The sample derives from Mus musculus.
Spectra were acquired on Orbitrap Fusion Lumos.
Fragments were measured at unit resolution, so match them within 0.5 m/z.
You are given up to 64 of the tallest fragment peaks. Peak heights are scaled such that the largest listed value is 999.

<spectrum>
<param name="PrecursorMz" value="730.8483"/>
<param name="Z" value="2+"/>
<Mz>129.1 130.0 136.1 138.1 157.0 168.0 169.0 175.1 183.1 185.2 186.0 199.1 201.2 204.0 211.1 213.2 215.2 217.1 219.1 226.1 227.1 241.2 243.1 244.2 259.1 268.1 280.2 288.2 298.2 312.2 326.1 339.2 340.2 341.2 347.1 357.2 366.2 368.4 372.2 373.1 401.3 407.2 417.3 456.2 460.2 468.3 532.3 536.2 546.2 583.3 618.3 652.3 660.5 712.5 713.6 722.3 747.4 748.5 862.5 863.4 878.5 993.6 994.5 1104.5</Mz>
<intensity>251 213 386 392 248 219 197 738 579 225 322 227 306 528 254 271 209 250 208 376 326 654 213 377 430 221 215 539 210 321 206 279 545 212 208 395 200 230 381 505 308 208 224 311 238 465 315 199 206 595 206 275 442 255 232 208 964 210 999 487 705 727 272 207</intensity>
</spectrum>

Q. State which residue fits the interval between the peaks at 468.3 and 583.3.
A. The observed gap, 115.0, agrees with the residue mass of aspartate (D), 115.0.

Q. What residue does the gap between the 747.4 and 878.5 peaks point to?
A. The distance between the peaks is 131.1, which fits the residue mass of methionine (M), 131.0.

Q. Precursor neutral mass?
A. First m/z − 1.00728, then × 2: 1459.682 Da.

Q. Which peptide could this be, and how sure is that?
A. [Ammonia-loss]-QDLQDMSQMILR
Confidence: 0.99

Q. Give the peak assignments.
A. {"y1": 175.1, "a2": 199.1, "y2": 288.2, "a3": 312.2, "b3": 340.2, "y3": 401.3, "b4": 468.3, "y4": 532.3, "b5": 583.3, "y5": 660.5, "y6": 747.4, "y6 M+1": 748.5, "y7": 878.5, "y8": 993.6, "y8 M+1": 994.5, "y9-NH3": 1104.5}

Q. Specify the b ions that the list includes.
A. b3, b4 and b5.

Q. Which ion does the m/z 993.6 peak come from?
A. The peak at m/z 993.6 is the ion y8, which here means the last 8 residues (DMSQMILR), charge 1+.

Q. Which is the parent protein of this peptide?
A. Protein-arginine deiminase type-2 (Padi2, Q08642), residues 184 to 195.

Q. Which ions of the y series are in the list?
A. y1, y2, y3, y4, y5, y6, y7 and y8.